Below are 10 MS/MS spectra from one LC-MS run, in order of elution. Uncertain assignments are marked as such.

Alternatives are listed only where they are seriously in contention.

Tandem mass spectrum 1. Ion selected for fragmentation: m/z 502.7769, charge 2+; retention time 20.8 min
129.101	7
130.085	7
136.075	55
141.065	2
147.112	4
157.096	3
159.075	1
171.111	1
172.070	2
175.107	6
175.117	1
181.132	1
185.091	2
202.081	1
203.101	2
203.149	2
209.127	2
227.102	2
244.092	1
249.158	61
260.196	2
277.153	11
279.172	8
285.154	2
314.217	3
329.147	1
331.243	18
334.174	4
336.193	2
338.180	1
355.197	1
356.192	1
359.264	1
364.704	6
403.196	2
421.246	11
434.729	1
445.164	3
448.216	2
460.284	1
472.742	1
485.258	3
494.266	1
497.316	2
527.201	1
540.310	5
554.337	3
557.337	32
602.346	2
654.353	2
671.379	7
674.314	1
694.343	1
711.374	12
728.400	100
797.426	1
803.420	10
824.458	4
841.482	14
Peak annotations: 136.075 = imm(Y), 171.111 = internal-LG, 172.070 = internal-GN, 175.117 = y1, 227.102 = internal-PE, 249.158 = a2, 277.153 = b2, 279.172 = y4^2, 285.154 = internal-LGN, 314.217 = y2-NH3, 331.243 = y2, 334.174 = b3, 336.193 = y5^2, 356.192 = y6-NH3^2, 364.704 = y6^2, 421.246 = y7^2, 448.216 = b4, 460.284 = y3, 494.266 = precursor-NH3^2, 540.310 = y4-NH3, 557.337 = y4, 654.353 = y5-NH3, 671.379 = y5, 674.314 = b6, 711.374 = y6-NH3, 728.400 = y6, 824.458 = y7-NH3, 841.482 = y7
Peptide: YLGNPEK[+28.0313]R - 0.70 or YLGNPEKR[+28.0313] - 0.20
These differ only in where the modification sits.
Observed mass: 1003.539 Da

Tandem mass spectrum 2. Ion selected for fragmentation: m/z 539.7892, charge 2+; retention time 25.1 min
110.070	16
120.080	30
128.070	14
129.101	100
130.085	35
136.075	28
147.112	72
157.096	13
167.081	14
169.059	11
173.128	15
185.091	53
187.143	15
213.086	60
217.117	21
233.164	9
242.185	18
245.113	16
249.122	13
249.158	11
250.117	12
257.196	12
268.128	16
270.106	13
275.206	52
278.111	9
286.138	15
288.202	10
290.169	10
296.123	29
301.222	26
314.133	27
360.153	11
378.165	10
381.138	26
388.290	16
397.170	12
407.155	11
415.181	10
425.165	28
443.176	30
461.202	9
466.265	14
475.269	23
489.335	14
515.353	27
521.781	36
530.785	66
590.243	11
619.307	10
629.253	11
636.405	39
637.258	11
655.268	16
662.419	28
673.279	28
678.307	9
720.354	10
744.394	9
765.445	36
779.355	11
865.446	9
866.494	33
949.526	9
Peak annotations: none
Peptide: unknown
Observed mass: 1077.564 Da

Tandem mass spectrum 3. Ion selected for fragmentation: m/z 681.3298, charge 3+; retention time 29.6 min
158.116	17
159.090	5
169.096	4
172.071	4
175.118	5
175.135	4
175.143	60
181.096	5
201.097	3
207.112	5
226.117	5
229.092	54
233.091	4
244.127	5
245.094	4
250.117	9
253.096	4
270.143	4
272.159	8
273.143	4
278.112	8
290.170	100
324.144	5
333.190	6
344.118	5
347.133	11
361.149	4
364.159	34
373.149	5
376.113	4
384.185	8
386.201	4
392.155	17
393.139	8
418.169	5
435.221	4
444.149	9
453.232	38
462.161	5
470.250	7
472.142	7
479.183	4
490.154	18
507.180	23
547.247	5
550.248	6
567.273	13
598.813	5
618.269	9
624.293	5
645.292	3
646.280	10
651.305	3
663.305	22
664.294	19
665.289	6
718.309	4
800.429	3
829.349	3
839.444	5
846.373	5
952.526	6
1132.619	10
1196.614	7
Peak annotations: 159.090 = imm(W), 169.096 = b2, 270.143 = b3, 333.190 = y2, 384.185 = b4, 470.250 = y3, 547.247 = b5, 598.813 = y9^2, 718.309 = b7, 829.349 = b8-NH3, 839.444 = y6, 846.373 = b8, 952.526 = y7, 1132.619 = y9-CH4SO, 1196.614 = y9
Peptide: PATNYGNQPM[+15.9949]LQQLHWK - 0.95
PTMs: oxidation on M10
Formula: C91H136N26O26S
Calculated mass: 2040.9840 Da
Intensity explained: 12%
Backbone bonds with an ion: 10 of 16
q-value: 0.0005
Observed mass: 2040.968 Da

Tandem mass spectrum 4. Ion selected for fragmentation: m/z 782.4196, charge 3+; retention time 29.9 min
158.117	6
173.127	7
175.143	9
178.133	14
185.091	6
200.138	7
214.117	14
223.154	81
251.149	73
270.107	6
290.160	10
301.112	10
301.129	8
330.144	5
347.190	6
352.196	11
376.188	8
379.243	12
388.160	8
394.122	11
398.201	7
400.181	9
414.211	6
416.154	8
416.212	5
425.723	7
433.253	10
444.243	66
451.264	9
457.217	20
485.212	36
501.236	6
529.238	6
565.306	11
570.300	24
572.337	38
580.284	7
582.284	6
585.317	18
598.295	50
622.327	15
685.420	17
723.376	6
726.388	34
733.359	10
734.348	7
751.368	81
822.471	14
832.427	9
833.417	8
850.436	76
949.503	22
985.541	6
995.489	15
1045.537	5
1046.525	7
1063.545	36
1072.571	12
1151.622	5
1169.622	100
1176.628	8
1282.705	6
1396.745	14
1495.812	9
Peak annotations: none
Peptide: none found
Observed mass: 2344.237 Da

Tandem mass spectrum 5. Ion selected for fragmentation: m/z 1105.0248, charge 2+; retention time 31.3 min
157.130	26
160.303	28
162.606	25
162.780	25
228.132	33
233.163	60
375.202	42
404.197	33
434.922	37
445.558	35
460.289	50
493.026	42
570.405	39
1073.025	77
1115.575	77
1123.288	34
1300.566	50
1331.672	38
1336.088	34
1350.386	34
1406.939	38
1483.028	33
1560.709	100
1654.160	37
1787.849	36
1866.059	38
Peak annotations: 228.132 = internal-GGI, 233.163 = a2, 375.202 = b4, 404.197 = y3-H2O, 1073.025 = precursor-CH4SO^2, 1115.575 = b10, 1560.709 = b14, 1787.849 = b16
Peptide: IFGGILN[+0.9840]RQDNESDVQQM[+15.9949]K - 0.45 or IFGGILNRQ[+0.9840]DNESDVQQM[+15.9949]K - 0.10 or another sequence or form - 0.45
These differ only in where the modification sits.
Observed mass: 2208.035 Da

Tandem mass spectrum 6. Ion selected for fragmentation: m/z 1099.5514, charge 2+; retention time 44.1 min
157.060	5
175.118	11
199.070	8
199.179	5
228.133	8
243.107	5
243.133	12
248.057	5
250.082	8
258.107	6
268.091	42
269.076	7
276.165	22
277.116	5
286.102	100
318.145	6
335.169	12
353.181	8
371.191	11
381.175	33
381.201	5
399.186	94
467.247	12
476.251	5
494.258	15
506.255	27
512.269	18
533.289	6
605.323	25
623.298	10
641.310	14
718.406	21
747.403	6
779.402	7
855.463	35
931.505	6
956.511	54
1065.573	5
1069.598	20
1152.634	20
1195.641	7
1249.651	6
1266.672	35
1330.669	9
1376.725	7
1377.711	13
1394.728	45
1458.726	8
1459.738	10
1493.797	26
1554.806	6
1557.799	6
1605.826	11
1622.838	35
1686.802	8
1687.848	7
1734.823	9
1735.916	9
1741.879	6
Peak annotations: 175.118 = y1, 228.133 = internal-NL, 243.107 = internal-QN, 243.133 = internal-IE, 258.107 = a2, 268.091 = b2-H2O, 269.076 = b2-NH3, 276.165 = y2, 286.102 = b2, 371.191 = a3, 381.175 = b3-H2O, 399.186 = b3, 494.258 = b4-H2O, 506.255 = y4, 512.269 = b4, 605.323 = y5, 623.298 = b5-H2O, 641.310 = b5, 718.406 = y6, 747.403 = y13-CH4SO^2, 779.402 = y13^2, 855.463 = y7, 956.511 = y8, 1069.598 = y9, 1152.634 = y10-CH4SO, 1266.672 = y11-CH4SO, 1330.669 = y11, 1394.728 = y12-CH4SO, 1458.726 = y12, 1459.738 = y12+i, 1493.797 = y13-CH4SO, 1557.799 = y13, 1622.838 = y14-CH4SO, 1735.916 = y15-CH4SO
Peptide: [+42.0106]-ENLIEVQNM[+15.9949]ITHLVTETR - 0.65 or another sequence or form - 0.35
Observed mass: 2197.088 Da

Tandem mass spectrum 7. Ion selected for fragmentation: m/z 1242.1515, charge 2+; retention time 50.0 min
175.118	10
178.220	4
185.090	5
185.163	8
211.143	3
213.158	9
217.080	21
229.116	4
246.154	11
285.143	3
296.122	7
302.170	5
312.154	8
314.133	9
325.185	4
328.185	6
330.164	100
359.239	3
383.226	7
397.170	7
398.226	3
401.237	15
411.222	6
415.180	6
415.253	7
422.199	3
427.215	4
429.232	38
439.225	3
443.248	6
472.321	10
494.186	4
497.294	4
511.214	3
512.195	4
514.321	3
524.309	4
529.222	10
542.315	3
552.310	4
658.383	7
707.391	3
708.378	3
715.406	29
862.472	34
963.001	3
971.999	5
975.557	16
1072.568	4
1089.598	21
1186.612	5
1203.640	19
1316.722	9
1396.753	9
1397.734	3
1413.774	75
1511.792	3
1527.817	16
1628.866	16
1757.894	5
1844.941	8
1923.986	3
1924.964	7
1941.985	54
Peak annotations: 175.118 = y1, 185.090 = internal-PS, 185.163 = internal-LV-CO, 211.143 = internal-LP, 213.158 = internal-LV, 217.080 = b2, 229.116 = internal-DL, 246.154 = y2, 296.122 = internal-PSE-H2O, 302.170 = a3, 312.154 = b3-H2O, 314.133 = internal-PSE, 325.185 = internal-NPL, 328.185 = internal-DLV, 330.164 = b3, 359.239 = y3, 401.237 = a4, 411.222 = b4-H2O, 415.180 = internal-PSET, 427.215 = internal-LPSE, 429.232 = b4, 439.225 = internal-NPLN, 472.321 = y4, 514.321 = a5, 524.309 = b5-H2O, 529.222 = internal-PSETN, 542.315 = b5, 552.310 = internal-PLNNL, 658.383 = y6, 707.391 = y13^2, 715.406 = y7, 862.472 = y8, 975.557 = y9, 1072.568 = y10-NH3, 1089.598 = y10, 1186.612 = y11-NH3, 1203.640 = y11, 1316.722 = y12, 1396.753 = y13-NH3, 1413.774 = y13, 1527.817 = y14, 1628.866 = y15, 1757.894 = y16, 1844.941 = y17, 1923.986 = y18-H2O, 1924.964 = y18-NH3, 1941.985 = y18
Peptide: TDLVLPSETNPLNNLFGGELLAR - 0.99
PTMs: none
Formula: C110H179N29O36
Calculated mass: 2482.3068 Da
Intensity explained: 90%
Backbone bonds with an ion: 20 of 22
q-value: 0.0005
Observed mass: 2482.288 Da

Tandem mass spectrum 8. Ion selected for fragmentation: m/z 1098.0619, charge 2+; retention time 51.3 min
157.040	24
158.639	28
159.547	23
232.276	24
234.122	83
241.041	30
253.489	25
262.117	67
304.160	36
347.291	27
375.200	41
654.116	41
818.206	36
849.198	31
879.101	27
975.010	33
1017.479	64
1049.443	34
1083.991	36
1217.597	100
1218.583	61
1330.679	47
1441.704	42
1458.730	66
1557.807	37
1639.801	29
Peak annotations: 234.122 = a2, 262.117 = b2, 304.160 = y2, 375.200 = b3, 1017.479 = y9, 1217.597 = y11, 1330.679 = y12, 1441.704 = y13-NH3, 1458.730 = y13, 1557.807 = y14
Peptide: NFIDFVQITVAEEVGVEER selected as M+1 - 0.90
PTMs: none
Formula: C98H152N24O33
Calculated mass: 2193.0954 Da
Intensity explained: 53%
Backbone bonds with an ion: 8 of 18
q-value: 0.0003
Observed mass: 2194.109 Da (M+1 peak)

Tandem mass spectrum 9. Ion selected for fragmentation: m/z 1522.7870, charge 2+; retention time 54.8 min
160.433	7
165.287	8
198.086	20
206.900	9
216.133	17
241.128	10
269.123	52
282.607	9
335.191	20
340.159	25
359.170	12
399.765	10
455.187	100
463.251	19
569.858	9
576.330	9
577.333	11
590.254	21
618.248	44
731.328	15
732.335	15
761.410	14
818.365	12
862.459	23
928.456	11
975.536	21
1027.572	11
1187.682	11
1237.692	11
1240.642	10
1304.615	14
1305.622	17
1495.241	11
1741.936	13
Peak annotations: 198.086 = b2, 216.133 = y2-H2O, 241.128 = a3, 269.123 = b3, 335.191 = y3, 340.159 = b4, 359.170 = internal-PFN, 455.187 = b5, 463.251 = y4, 576.330 = y5, 590.254 = a6, 618.248 = b6, 731.328 = b7, 761.410 = y7, 818.365 = b8, 862.459 = y8, 928.456 = b9-H2O, 975.536 = y9, 1187.682 = y11, 1304.615 = b12, 1305.622 = b12+i
Peptide: [+26.0157]-NGAADYISKPFNPDEVLLVITNALQTSK - 0.90
PTMs: an acetaldehyde adduct on the N-terminus
Calculated mass: 3043.5866 Da
Intensity explained: 78%
Backbone bonds with an ion: 15 of 27
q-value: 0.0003
Observed mass: 3043.559 Da

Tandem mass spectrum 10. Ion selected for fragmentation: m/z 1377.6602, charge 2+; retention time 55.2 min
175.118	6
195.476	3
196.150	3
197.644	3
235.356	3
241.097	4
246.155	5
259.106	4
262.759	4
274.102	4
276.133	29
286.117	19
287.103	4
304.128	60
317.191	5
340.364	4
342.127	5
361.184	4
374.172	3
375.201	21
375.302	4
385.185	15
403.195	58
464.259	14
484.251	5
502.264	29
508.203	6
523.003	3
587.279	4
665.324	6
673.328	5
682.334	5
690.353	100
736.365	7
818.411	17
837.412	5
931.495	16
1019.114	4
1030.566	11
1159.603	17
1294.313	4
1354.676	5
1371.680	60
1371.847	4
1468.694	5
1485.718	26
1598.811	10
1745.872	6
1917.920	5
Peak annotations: 175.118 = y1, 246.155 = y2, 274.102 = internal-TGD, 276.133 = a2, 286.117 = b2-H2O, 287.103 = b2-NH3, 304.128 = b2, 317.191 = y3, 342.127 = internal-PDE, 374.172 = internal-PEF, 375.201 = a3, 385.185 = b3-H2O, 403.195 = b3, 464.259 = y4, 484.251 = b4-H2O, 502.264 = b4, 665.324 = b5, 673.328 = y6-NH3, 682.334 = internal-PDEVLQ, 690.353 = y6, 736.365 = b6, 818.411 = y7, 837.412 = b7, 931.495 = y8, 1030.566 = y9, 1159.603 = y10, 1371.680 = y12, 1468.694 = y13-NH3, 1485.718 = y13, 1598.811 = y14, 1745.872 = y15, 1917.920 = y17
Peptide: [+42.0106]-NFVVYATGDFLNPDEVLQPEFAAR - 0.80 or another sequence or form - 0.20
Observed mass: 2753.306 Da

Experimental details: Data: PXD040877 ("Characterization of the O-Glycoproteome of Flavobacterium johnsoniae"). Origin (species): Flavobacterium johnsoniae UW101. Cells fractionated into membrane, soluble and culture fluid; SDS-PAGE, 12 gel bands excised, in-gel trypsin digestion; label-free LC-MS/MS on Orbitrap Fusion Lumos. Recorded for this sample: strain: UW101; material: soluble fraction; extract: SDS-PAGE gel bands, trypsin digest. The digest was prepared with trypsin. The mass spectrometer used for acquisition was Orbitrap Fusion Lumos.